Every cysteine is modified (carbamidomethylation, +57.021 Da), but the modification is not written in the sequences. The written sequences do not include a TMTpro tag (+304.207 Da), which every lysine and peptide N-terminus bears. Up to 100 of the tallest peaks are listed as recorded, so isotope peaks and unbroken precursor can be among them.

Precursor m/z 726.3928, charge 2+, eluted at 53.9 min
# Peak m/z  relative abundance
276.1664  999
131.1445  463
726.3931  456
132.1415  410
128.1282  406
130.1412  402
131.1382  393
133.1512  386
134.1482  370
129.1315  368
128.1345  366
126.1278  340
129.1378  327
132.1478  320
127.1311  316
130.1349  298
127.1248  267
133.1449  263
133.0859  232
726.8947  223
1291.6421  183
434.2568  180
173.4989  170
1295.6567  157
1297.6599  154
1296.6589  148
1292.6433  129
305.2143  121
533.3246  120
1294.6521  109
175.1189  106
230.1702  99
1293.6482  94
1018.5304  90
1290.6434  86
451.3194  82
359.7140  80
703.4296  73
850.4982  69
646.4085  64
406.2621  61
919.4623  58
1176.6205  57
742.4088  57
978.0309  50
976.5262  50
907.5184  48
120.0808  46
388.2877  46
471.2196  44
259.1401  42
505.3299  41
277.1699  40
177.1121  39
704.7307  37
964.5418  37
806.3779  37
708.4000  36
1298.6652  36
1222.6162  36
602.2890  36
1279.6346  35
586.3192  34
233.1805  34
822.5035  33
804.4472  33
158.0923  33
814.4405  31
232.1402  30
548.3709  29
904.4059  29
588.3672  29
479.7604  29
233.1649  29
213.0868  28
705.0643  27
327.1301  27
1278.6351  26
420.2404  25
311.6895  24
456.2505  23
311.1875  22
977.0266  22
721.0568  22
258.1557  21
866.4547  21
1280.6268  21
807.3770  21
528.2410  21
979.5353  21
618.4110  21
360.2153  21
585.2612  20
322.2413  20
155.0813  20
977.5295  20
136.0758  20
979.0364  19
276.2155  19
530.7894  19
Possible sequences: {"EVLGFGGPDTR": "99%"}
Molecular formula: C58[13C]7H103N15[15N]2O20; Monoisotopic mass: 1450.7741 Da; Share of listed intensity explained: 76%; Bond coverage: 9 of 10; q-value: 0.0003; Source protein: 1-phosphatidylinositol 4,5-bisphosphate phosphodiesterase beta-3 (Plcb3, Q99JE6); Location: 88-98; Measured neutral mass: 1450.771 Da
Fragment assignments:
120.0808	imm(F)
126.1278	reporter ion
127.1248	reporter ion
127.1311	reporter ion
128.1282	reporter ion
128.1345	reporter ion
129.1315	reporter ion
129.1378	reporter ion
130.1349	reporter ion
130.1412	reporter ion
131.1382	reporter ion
131.1445	reporter ion
132.1415	reporter ion
132.1478	reporter ion
133.1449	reporter ion
133.1512	reporter ion
134.1482	reporter ion
155.0813	int(GP)
158.0923	y1-17
175.1189	y1
213.0868	int(PD)
258.1557	y2-18
259.1401	y2-17
276.1664	y2
277.1699	y2 iso1
305.2143	whole tag
327.1301	int(GGPD)
406.2621	a1
434.2568	b1
471.2196	y4-17
505.3299	a2
528.2410	y5-17
533.3246	b2
585.2612	y6-17
602.2890	y6
618.4110	a3
646.4085	b3
703.4296	b4
726.3931	prec^2+
726.8947	prec^2+ iso1
806.3779	y8
807.3770	y8 iso1
822.5035	a5
850.4982	b5
907.5184	b6
919.4623	y9
964.5418	b7
1018.5304	y10
1176.6205	b9

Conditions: Sample source (organism): Rattus norvegicus. Recorded for this sample: material: whole brain. Protein cleavage by trypsin. Setup: Orbitrap Fusion, HCD.